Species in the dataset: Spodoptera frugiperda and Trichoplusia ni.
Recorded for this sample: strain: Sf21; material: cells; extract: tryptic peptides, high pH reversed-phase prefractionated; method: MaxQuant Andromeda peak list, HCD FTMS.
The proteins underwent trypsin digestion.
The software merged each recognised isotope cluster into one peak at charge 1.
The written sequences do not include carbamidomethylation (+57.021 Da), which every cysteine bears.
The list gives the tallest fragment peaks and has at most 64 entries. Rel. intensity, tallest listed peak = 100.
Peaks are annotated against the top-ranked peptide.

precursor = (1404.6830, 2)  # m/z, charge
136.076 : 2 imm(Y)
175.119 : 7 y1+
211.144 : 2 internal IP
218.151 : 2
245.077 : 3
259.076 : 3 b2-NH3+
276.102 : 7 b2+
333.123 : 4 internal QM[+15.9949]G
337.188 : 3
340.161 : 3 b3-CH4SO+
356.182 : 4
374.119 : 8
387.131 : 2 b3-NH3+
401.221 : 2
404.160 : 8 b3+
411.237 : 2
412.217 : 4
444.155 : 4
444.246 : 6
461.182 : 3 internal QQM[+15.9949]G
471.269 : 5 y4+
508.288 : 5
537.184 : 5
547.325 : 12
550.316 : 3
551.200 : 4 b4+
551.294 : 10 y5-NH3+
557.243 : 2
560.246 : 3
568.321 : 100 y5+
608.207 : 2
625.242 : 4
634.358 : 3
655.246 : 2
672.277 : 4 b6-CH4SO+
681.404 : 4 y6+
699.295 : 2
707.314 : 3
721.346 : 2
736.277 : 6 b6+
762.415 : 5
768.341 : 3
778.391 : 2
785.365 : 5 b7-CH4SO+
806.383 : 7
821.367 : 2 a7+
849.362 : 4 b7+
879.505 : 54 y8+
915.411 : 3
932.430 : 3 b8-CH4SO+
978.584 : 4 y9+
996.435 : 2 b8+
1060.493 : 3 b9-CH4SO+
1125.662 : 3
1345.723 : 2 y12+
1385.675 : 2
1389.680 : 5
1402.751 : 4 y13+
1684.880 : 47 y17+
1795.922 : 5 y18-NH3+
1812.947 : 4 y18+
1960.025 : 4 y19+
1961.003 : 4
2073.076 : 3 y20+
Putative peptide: M[+15.9949]QQM[+15.9949]GQIFQPGGAGGYFVPTIPPAQR
P(correct): 99%
Runners-up: none in contention
PTMs: oxidation on M1 and oxidation on M4 | Molecular formula: C125H190N34O36S2 | Theoretical neutral mass: 2807.3523 Da | Mass error: -0.3 ppm | Order not fixed by the main ion series: M1-Q2, G5-Q6, P10-A13, G15-F17, P19-T20, P23-Q25